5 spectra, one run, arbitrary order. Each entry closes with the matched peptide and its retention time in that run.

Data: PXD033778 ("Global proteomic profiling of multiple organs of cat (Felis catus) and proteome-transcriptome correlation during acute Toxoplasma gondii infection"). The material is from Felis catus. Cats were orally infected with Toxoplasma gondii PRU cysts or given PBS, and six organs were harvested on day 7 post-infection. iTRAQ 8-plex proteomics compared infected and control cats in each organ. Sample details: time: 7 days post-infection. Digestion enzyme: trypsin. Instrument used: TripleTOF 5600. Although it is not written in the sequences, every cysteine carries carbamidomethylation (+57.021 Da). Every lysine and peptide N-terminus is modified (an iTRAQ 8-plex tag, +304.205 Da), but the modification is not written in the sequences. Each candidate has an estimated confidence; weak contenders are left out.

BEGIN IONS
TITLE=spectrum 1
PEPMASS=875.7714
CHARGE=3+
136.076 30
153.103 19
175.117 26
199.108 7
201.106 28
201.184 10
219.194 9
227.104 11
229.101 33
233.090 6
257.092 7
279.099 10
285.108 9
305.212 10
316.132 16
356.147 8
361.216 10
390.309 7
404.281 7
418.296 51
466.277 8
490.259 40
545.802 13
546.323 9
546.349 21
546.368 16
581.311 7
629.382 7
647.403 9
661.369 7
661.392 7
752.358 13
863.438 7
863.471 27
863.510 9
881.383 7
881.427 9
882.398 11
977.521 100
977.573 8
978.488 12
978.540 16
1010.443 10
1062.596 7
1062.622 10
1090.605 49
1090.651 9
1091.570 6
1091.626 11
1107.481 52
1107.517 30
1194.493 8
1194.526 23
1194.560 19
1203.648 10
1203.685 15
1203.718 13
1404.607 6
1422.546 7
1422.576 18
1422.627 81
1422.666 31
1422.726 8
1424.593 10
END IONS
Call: LQTTDNLLPMSPEEFDEVSR
ID confidence: 0.99
Peak identities:
y1	175.12
internal PM-CO	201.11
internal PM	229.10
whole tag	305.21
internal PMS	316.13
internal PEE	356.15
y3	361.22
a1	390.31
b1	418.30
y4	490.26
b2	546.35
b3-H2O	629.38
b3	647.40
y6	752.36
b5	863.47
y7	881.38
b6	977.52
y8	1010.44
b7	1090.61
y9	1107.48
y10	1194.53
b8	1203.69
y12-H2O	1404.61
y12	1422.63
RT (min): 46.0

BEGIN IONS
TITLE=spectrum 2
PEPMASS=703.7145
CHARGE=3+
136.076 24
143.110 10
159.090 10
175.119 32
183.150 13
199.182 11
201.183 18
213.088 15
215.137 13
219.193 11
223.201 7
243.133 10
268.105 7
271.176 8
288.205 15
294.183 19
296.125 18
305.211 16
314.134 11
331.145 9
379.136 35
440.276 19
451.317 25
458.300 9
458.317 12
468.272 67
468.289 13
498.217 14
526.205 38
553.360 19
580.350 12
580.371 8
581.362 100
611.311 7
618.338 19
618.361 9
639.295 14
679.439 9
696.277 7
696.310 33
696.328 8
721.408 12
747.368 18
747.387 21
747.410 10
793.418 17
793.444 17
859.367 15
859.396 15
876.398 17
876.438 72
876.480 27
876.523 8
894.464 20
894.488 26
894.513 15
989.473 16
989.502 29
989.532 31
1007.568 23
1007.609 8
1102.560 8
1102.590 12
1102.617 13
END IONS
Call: YLPDTLLLEECGLLR
ID confidence: 0.90
Peak identities:
Y immonium	136.08
y1	175.12
internal PD	213.09
internal TL	215.14
internal LE	243.13
y2-NH3	271.18
y2	288.21
internal PDT-H2O	296.13
whole tag	305.21
internal PDT	314.13
internal CGL	331.15
a1	440.28
y4	458.32
b1	468.27
a2	553.36
b2	581.36
y5	618.34
y6	747.39
b4	793.44
y7-NH3	859.40
y7	876.44
b5-H2O	876.48
b5	894.49
y8	989.50
b6	1007.57
y9	1102.59
RT (min): 50.4

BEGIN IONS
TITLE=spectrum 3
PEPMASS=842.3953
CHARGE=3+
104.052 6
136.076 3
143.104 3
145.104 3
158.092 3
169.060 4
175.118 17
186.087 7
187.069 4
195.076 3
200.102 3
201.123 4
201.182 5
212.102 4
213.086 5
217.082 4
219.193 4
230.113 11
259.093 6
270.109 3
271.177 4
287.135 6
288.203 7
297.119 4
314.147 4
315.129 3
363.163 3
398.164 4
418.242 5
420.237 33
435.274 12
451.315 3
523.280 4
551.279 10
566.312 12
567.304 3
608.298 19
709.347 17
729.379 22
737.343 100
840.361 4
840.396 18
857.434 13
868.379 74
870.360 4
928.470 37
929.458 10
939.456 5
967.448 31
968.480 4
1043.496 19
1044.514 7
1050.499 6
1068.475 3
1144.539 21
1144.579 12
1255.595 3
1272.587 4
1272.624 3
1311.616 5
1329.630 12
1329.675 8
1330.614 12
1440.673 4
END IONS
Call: DMGEMVTQGQTDAQYMFLR
ID confidence: 0.99
Peak identities:
M immonium	104.05
Y immonium	136.08
y1-NH3	158.09
internal GE-H2O	169.06
y1	175.12
internal QG	186.09
internal GE	187.07
internal AQ	200.10
internal VT	201.12
internal TQ-H2O	212.10
internal TD	217.08
internal TQ	230.11
y2-NH3	271.18
internal TQG	287.14
y2	288.20
internal QGQ	314.15
internal DAQ	315.13
internal AQY	363.16
y3-NH3	418.24
b1	420.24
y3	435.27
a2	523.28
b2	551.28
y4	566.31
b3	608.30
a4	709.35
y5	729.38
b4	737.34
y6-NH3	840.40
y6	857.43
b5	868.38
y7	928.47
a6	939.46
b6	967.45
y8	1043.50
b7-H2O	1050.50
y9	1144.54
y10-NH3	1255.60
y10	1272.59
y11-H2O	1311.62
y11	1329.63
y12-NH3	1440.67
RT (min): 46.4

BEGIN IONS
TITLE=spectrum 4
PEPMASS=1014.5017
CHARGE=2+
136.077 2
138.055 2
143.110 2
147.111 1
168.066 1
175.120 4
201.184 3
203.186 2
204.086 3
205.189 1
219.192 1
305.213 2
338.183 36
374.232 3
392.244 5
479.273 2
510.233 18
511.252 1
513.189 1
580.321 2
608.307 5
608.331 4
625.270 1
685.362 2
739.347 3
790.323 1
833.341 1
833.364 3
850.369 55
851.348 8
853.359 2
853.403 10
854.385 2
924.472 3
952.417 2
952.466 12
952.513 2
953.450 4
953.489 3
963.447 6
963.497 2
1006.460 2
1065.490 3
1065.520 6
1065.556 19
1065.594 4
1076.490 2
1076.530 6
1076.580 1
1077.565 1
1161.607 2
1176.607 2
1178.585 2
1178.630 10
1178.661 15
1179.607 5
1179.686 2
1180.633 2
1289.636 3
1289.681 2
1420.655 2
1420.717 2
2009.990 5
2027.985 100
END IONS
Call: SSEMNVLIPQDGDYR
ID confidence: 0.99
Peak identities:
Y immonium	136.08
y1	175.12
whole tag	305.21
y2	338.18
b1	392.24
b2	479.27
y4	510.23
a3	580.32
b3	608.33
b4	739.35
y7-NH3	833.34
y7	850.37
b5	853.40
a6	924.47
b6	952.47
y8	963.45
b7	1065.56
y9	1076.53
b8-NH3	1161.61
b8	1178.63
y11	1289.64
y12	1420.72
prec	2027.99
RT (min): 34.4

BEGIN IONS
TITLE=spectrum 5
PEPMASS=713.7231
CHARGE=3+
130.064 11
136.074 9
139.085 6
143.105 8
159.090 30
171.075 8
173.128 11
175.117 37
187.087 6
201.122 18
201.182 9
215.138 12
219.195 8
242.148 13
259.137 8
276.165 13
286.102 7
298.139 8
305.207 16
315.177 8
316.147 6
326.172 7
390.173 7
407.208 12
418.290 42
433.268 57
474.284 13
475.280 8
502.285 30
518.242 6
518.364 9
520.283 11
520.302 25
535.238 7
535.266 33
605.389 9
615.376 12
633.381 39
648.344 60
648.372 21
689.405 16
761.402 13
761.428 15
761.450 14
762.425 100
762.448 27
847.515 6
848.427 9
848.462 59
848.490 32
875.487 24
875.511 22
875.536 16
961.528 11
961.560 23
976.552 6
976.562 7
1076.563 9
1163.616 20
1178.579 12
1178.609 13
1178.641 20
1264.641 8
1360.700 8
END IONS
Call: QSLELTSDLSILQMTR
ID confidence: 0.99
Peak identities:
internal SL-CO	173.13
y1	175.12
internal SL	201.12
internal LT	215.14
internal LQ	242.15
y2-NH3	259.14
y2	276.17
internal SDL-H2O	298.14
internal SDL	316.15
y3-NH3	390.17
y3	407.21
b1	433.27
b2-H2O	502.29
y4-NH3	518.24
b2	520.30
y4	535.27
a3	605.39
b3-H2O	615.38
b3	633.38
y5	648.34
y6	761.43
b4	762.43
a5	847.52
y7	848.46
b5	875.51
y8	961.56
b6	976.56
y9	1076.56
y10	1163.62
b8	1178.61
y11	1264.64
b10-H2O	1360.70
RT (min): 47.8